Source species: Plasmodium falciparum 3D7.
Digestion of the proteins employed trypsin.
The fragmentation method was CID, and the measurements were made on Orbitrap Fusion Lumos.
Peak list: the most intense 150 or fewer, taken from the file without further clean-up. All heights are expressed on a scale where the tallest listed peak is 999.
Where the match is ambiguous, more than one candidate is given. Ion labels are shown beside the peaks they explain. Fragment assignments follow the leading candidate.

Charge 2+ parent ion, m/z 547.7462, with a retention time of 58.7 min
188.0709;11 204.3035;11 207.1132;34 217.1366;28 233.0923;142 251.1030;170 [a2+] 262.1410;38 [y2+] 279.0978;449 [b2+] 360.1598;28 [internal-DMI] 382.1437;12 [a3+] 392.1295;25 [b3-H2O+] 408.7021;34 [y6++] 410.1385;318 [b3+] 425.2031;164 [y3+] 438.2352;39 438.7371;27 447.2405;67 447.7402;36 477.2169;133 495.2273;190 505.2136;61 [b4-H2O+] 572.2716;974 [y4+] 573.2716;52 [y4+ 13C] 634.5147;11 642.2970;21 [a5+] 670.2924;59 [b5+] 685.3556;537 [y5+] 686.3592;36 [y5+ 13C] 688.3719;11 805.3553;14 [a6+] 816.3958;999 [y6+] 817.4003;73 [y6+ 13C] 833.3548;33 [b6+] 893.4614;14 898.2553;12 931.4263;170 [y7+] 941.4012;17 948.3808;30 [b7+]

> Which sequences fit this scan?
YDMIFYDK (high, 99%)

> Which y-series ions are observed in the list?
y2, y3, y4, y5, y6 and y7.

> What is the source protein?
Merozoite surface protein MSA180 (PF3D7_1014100, Q8IJQ4), residues 585 to 592.

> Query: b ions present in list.
b2, b3, b5, b6 and b7.